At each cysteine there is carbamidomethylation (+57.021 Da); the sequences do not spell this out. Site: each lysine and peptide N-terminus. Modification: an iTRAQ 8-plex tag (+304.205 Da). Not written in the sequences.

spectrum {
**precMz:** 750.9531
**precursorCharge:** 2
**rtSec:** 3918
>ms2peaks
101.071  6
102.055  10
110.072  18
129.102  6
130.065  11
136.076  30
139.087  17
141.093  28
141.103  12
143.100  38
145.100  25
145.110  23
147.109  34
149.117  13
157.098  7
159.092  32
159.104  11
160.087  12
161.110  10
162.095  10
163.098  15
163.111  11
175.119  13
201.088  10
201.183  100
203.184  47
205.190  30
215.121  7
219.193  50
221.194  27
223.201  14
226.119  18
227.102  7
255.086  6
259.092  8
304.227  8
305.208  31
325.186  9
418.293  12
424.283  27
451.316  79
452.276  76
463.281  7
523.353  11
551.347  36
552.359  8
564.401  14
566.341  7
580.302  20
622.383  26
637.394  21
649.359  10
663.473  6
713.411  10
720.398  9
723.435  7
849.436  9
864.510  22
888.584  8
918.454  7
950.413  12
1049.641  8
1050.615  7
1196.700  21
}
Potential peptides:
  FVAELWK | strong, 90%
Modifications: only the fixed ones | Chemical formula: C59[13C]14H113N15[15N]2O16 | Precursor mass error: -3.0 ppm | Share of listed intensity explained: 30% | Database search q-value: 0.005 | Organism: Homo sapiens
Peaks accounted for:
* 102.055 = imm E
* 159.092 = imm W
* 305.208 = whole tag
* 424.283 = a1
* 451.316 = y1
* 452.276 = b1
* 523.353 = a2
* 551.347 = b2
* 622.383 = b3
* 637.394 = y2
* 864.510 = b5

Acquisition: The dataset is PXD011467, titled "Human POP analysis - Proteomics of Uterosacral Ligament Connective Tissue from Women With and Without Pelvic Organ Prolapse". Sample source (organism): Homo sapiens. The sample: material: uterosacral ligament connective tissue. Peptides were generated by digestion with trypsin. Source instrument: Q Exactive.